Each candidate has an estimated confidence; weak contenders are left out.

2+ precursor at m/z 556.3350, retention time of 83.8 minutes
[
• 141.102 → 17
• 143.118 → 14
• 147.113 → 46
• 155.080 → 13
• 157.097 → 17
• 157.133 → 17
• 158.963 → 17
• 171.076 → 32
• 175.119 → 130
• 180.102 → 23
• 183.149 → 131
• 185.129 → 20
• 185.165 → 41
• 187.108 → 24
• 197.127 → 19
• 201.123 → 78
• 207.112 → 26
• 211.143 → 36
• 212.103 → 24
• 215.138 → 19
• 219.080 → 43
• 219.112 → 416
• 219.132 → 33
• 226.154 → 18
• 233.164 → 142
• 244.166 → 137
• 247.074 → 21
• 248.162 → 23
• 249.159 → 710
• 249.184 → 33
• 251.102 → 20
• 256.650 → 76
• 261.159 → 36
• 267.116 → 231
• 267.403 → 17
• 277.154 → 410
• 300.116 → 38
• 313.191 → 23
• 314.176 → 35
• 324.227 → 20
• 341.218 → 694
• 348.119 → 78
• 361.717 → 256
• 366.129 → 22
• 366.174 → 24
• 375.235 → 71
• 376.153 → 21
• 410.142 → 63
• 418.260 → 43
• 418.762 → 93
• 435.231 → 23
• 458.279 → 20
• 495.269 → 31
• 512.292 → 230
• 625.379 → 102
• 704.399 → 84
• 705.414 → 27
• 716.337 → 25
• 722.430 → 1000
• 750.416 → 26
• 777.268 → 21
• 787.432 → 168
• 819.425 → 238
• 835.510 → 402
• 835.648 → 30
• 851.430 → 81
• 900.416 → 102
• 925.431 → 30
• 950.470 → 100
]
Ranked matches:
* YILPIHSIR, 0.99
Modified residues: none
Precursor mass error: +0.4 ppm
Share of listed intensity explained: 51%
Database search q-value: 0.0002
Observed mass: 1110.655 Da
Residues the ladder does not order: Y1-I2, S7-I8
Interpreted peaks:
y6: 722.43
a2: 249.16
b2: 277.15
y7: 835.51
y6 2+: 361.72
y4: 512.29
int LP-CO: 183.15
y1: 175.12
y5: 625.38
int SI: 201.12
y4 2+: 256.65
y3: 375.24
y7 2+: 418.26
int LP: 211.14
y4-NH3: 495.27
int PIHS: 435.23
y5 2+: 313.19
int ILP: 324.23
Apparently also in the isolation window: YMDYSLPPK, charge 2, m/z 557.27; its peaks: y1 147.11, y2 244.17, y3 341.22, y6 704.40, y7 819.43, y8 950.47

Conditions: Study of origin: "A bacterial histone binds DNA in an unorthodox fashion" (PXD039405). Sample conditions: organism: Bdellovibrio bacteriovorus; material: cells; extract: whole cell extract; method: Q Exactive, HCD, 120 min gradient. Peptides were produced with trypsin as the protease. The technique used to fragment the peptides was HCD.